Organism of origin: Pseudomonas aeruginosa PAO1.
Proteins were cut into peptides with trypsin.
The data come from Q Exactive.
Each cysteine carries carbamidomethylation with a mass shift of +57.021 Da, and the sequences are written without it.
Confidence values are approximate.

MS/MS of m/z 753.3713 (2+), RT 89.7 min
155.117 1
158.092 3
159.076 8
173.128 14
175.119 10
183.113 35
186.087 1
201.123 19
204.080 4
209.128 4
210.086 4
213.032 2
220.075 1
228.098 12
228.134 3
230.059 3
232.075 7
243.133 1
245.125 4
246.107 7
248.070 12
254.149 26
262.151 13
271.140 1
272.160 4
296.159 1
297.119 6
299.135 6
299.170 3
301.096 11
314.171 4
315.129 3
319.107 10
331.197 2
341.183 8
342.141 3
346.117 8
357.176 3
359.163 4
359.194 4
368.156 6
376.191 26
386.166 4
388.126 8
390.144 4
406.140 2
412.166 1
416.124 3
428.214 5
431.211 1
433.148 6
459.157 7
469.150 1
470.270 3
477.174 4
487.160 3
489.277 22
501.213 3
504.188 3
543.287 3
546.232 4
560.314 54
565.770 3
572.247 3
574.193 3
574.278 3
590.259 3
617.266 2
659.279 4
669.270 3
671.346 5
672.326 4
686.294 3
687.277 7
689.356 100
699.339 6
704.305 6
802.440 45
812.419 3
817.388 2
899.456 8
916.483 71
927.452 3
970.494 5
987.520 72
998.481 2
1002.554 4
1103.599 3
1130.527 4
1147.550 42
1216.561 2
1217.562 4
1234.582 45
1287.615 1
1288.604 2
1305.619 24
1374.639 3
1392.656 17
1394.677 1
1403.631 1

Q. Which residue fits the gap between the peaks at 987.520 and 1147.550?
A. They sit 160.030 apart, and that matches cysteine (C) with carbamidomethylation (residue mass 160.031).

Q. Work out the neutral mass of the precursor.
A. 1504.728 Da, obtained as 2 × (m/z − 1.00728).

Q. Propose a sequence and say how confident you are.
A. ISASCANIEALNSR (99%)

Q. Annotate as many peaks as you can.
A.
158.092 → y1-NH3
159.076 → int. SA
173.128 → a2
175.119 → y1
183.113 → b2-H2O
186.087 → int. AN
201.123 → b2
204.080 → int. CA-CO
220.075 → int. SC-CO
228.098 → int. SAS-H2O
228.134 → int. NI
230.059 → int. SC-H2O
232.075 → int. CA
243.133 → int. IE
245.125 → y2-NH3
246.107 → int. SAS
248.070 → int. SC
254.149 → b3-H2O
262.151 → y2
272.160 → b3
296.159 → int. IEA-H2O
299.170 → int. ANI
301.096 → int. ASC-H2O
314.171 → int. IEA
319.107 → int. ASC
331.197 → a4
341.183 → b4-H2O
346.117 → int. CAN
357.176 → int. NIE
359.163 → y3-NH3
359.194 → b4
376.191 → y3
390.144 → int. ASCA
406.140 → int. SASC
428.214 → int. ANIE
433.148 → int. SCAN
489.277 → y4
501.213 → b5-H2O
543.287 → y5-NH3
560.314 → y5
565.770 → y10-NH3^2
572.247 → b6-H2O
574.278 → y10^2
590.259 → b6
671.346 → y6-H2O
672.326 → y6-NH3
686.294 → b7-H2O
687.277 → b7-NH3
689.356 → y6
704.305 → b7
802.440 → y7
817.388 → b8
899.456 → y8-NH3
916.483 → y8
970.494 → y9-NH3
987.520 → y9
1130.527 → y10-NH3
1147.550 → y10
1216.561 → y11-H2O
1217.562 → y11-NH3
1234.582 → y11
1287.615 → y12-H2O
1288.604 → y12-NH3
1305.619 → y12
1374.639 → y13-H2O
1392.656 → y13